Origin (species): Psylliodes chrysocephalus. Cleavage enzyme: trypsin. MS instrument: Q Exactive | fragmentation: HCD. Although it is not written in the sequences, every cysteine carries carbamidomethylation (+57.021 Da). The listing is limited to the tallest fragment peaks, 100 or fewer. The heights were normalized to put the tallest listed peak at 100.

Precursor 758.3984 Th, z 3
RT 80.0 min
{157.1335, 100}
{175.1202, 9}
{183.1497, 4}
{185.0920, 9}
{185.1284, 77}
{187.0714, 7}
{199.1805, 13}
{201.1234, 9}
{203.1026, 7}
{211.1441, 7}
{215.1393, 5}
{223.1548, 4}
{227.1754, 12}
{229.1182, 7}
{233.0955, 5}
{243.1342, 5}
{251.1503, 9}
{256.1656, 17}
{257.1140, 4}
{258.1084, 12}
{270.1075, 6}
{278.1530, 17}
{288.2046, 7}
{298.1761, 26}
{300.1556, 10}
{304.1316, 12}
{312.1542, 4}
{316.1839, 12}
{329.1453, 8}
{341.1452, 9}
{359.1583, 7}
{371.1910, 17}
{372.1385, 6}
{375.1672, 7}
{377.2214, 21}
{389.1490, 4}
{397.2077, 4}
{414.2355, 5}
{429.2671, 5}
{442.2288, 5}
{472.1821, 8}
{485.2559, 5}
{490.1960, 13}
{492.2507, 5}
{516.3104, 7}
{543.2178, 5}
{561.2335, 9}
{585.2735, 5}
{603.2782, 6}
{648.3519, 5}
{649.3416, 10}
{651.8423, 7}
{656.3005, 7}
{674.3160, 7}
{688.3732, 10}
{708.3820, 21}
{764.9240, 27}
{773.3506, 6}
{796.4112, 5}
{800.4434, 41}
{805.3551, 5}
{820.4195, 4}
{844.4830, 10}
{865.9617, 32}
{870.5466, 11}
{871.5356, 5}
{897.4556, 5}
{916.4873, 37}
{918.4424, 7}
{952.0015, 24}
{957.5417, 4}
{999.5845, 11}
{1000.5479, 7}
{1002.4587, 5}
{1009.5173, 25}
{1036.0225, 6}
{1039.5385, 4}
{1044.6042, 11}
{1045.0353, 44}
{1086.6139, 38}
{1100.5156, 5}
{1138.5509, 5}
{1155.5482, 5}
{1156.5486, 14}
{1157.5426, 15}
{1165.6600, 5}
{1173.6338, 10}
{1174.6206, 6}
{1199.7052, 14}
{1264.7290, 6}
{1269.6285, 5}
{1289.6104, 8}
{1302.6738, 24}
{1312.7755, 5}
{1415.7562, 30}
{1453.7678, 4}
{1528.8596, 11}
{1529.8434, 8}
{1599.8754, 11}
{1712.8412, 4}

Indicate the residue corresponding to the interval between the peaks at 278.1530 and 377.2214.
The gap is 99.0684, which matches valine (V), residue mass 99.0684.

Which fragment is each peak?
278.1530 is y2, 377.2214 is y3, 492.2507 is y4, 688.3732 is y6, 1173.6338 is y10, 1302.6738 is y11, 651.8423 is y11^2+, 1415.7562 is y12, 708.3820 is y12^2+, 764.9240 is y13^2+, 1599.8754 is y14, 800.4434 is y14^2+, 865.9617 is y15^2+, 916.4873 is y16^2+, 952.0015 is y17^2+, 1009.5173 is y18^2+, 1045.0353 is y19^2+, 185.1284 is b2, 256.1656 is b3, 371.1910 is b4, 442.2288 is b5, 674.3160 is b7, 1036.0225 is y19-H2O^2+, 656.3005 is b7-H2O, 157.1335 is a2, 414.2355 is a5, 187.0714 is int AD, 199.1805 is int II-CO, 201.1234 is int SI, 215.1393 is int IE-CO, 227.1754 is int II, 233.0955 is int TM, 243.1342 is int IE, 258.1084 is int ADA, 300.1556 is int LAD, 304.1316 is int ATM, 312.1542 is int PVD, 359.1583 is int ADAT, 375.1672 is int ATMA

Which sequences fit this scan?
ALADATMAIIEESIRPVDVMK - firm